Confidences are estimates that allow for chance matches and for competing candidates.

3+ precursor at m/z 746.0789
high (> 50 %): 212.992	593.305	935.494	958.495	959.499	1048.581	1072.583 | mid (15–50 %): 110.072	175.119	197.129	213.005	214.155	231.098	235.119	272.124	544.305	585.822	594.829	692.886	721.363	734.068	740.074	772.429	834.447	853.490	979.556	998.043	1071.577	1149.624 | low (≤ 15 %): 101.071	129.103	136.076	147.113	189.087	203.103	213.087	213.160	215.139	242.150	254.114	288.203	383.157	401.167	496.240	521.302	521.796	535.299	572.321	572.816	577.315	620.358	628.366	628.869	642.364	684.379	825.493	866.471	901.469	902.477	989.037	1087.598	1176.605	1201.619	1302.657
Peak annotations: {"175.12": "y1 +R", "593.31": "y5", "721.36": "y6 +Q", "834.45": "y7 +L", "935.49": "y8 +T", "1048.58": "y9 +I", "1149.62": "y10 +T", "998.04": "y18++", "242.15": "b2 +QL", "853.49": "b8", "1087.60": "b10 +PH", "544.31": "b10++", "594.83": "b11++ +T", "989.04": "y18-H2O++", "535.30": "b10-H2O++", "585.82": "b11-H2O++", "642.36": "b12-H2O++", "692.89": "b13-H2O++", "101.07": "a1", "214.16": "a2", "825.49": "a8", "740.07": "p-H2O+++", "197.13": "int TI-H2O", "215.14": "int TI", "235.12": "int PH", "254.11": "int PSS-H2O", "272.12": "int PSS", "110.07": "immonium H"}
ID: QLAVRPSTPHTITLQPSSFR (90%)
Bond coverage: 9 of 19 | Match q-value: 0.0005 | From protein: Sterol regulatory element-binding protein cleavage-activating protein (SCAP, Q12770) | Protein positions: 477-496 | Stretches of unproven order: Q1-L2, A3-T8, P9-H10, P16-F19
Likely interfering peptide: STTELGENLQELR, charge 2, m/z 745.38; its peaks: b2 189.09, y2 288.20, y6 772.43, y7 901.47, y8 958.50, y9 1071.58

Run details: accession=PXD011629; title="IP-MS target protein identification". Experimental condition: material: SDS-PAGE gel band of immunoprecipitate; treatment: immunoprecipitation with monoclonal antibody; extract: antibody pull-down, in-gel digest. Cleaved with trypsin. Fragmentation type: HCD.